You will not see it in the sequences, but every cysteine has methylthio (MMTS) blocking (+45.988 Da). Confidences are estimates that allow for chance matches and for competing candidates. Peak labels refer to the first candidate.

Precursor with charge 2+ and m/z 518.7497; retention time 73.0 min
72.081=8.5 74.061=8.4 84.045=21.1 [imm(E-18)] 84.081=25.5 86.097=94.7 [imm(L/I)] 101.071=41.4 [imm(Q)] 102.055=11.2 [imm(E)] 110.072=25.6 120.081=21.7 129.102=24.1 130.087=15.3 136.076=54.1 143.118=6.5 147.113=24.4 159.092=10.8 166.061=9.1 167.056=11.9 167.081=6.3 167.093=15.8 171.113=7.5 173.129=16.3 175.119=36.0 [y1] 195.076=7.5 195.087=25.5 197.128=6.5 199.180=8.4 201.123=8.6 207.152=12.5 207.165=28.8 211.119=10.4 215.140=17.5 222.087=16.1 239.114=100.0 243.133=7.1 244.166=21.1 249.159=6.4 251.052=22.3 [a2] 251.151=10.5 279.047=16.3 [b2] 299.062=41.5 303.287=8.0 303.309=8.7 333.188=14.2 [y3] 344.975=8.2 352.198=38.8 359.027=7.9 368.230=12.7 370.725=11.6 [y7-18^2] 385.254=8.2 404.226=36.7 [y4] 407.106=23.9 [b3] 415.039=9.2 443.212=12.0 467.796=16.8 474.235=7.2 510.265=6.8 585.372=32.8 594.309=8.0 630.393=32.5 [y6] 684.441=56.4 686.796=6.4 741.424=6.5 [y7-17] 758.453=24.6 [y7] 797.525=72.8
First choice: CEQLLASAR [fairly confident]
PTMs: only the fixed ones
Chemical formula: C41H73N13O14S2
Calculated monoisotopic mass: 1035.4841 Da
Source protein: FK506-binding protein 15 (Fkbp15, Q6P9Q6)
Protein positions: 807-815
Organism: Mus musculus
Order taken from the database: C1-E2, S7-A8
Probably mixed in: THLVSIPLR [z=2] - b2 239.114, b3 352.198, y3 385.254, y5 585.372, y6 684.441, y7 797.525

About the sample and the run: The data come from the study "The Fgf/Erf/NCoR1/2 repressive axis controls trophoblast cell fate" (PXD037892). The sample comes from Mus musculus. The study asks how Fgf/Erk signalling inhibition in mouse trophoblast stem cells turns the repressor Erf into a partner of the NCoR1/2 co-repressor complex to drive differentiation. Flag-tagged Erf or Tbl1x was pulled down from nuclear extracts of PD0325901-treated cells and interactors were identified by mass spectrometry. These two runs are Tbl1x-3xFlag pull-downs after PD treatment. Conditions of this sample: strain: TSGFP trophoblast stem cell line; material: trophoblast stem cells; genotype: Tbl1x-3xFlag overexpression; treatment: PD0325901; dose: 3 µM; extract: anti-FLAG co-immunoprecipitation of nuclear extract, on-bead digest; method: Q Exactive HF. Proteins were cut into peptides with trypsin. Fragmentation method: HCD.